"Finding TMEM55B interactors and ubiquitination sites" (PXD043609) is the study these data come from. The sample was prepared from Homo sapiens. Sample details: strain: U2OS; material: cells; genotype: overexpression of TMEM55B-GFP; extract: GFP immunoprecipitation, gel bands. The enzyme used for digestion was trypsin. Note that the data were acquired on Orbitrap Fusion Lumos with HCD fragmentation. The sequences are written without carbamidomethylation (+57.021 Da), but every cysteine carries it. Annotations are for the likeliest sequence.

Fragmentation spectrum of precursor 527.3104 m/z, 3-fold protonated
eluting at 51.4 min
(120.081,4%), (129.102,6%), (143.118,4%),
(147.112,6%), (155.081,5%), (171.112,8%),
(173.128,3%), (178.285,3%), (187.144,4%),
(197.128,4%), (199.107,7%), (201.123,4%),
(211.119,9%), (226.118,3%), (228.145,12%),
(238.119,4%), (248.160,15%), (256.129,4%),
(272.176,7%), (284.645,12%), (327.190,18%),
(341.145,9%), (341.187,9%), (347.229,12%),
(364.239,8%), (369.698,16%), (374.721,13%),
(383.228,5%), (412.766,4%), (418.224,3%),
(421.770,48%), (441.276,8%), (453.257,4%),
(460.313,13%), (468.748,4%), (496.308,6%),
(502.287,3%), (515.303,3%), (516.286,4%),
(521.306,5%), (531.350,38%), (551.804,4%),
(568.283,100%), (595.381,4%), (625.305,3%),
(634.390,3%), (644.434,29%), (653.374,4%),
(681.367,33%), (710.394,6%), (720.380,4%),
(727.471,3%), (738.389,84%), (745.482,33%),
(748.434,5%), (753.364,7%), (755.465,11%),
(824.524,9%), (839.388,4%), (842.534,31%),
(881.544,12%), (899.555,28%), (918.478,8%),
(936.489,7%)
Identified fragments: 147.112 is y1; 248.160 is y2; 347.229 is y3; 460.313 is y4; 531.350 is y5; 644.434 is y6; 745.482 is y7; 842.534 is y8; 421.770 is y8++; 899.555 is y9; 228.145 is b2; 453.257 is b4; 568.283 is b5; 284.645 is b5++; 681.367 is b6; 341.187 is b6++; 738.389 is b7; 369.698 is b7++; 418.224 is b8++; 936.489 is b9; 468.748 is b9++; 129.102 is y1-H2O; 727.471 is y7-H2O; 364.239 is y7-H2O++; 824.524 is y8-H2O; 412.766 is y8-H2O++; 881.544 is y9-H2O; 441.276 is y9-H2O++; 211.119 is b2-NH3; 720.380 is b7-H2O; 918.478 is b9-H2O; 516.286 is b10-H2O++; 551.804 is b11-H2O++; 653.374 is a6; 710.394 is a7; 521.306 is precursor-H2O+++; 143.118 is internal LG-CO; 155.081 is internal GP; 171.112 is internal LG; 173.128 is internal VT-CO; 199.107 is internal PT; 201.123 is internal VT; 226.118 is internal PQ; 238.119 is internal GPT-H2O; 256.129 is internal GPT; 341.145 is internal PQD; 383.228 is internal PTIA; 595.381 is internal PTIAIV
Ranking:
* ARPQDLGPTIAIVTK, probability 99%
Modifications: none; Monoisotopic mass: 1578.9093 Da; Precursor mass error: +0.0 ppm; Matched intensity: 87%; Backbone bonds with an ion: 12 of 14; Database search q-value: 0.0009; Protein match: TBC1 domain family member 5 (TBC1D5, Q92609); Measured neutral mass: 1578.909 Da; Stretches of unproven order: A1-R2, P3-Q4